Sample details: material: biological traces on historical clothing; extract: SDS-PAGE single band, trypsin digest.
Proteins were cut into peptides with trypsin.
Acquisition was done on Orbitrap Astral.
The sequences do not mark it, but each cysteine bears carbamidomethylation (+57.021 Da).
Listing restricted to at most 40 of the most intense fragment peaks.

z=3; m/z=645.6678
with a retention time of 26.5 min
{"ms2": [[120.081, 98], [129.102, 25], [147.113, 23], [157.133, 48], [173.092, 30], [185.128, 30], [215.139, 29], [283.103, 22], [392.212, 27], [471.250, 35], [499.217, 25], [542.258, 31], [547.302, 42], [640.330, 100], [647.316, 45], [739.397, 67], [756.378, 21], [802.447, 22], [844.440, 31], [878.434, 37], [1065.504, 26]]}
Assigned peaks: 147.113 y1 +K | 392.212 y4 +GST | 640.330 y6 +FT | 739.397 y7 +V | 185.128 b2 +AL | 542.258 b10^2+ | 129.102 y1-H2O | 1065.504 b10-H2O | 157.133 a2 | 215.139 TL internal | 120.081 immonium F
Top candidate: ALALHM[Oxidation]DVDTLVFTGSTK - strong, 90%
Formula: C85H139N21O28S
Precursor mass error: -0.2 ppm
Explained intensity: 62%
Backbone bonds with an ion: 6 of 17
Stretches of unproven order: A1-L2, A3-T10, F13-T14, G15-T17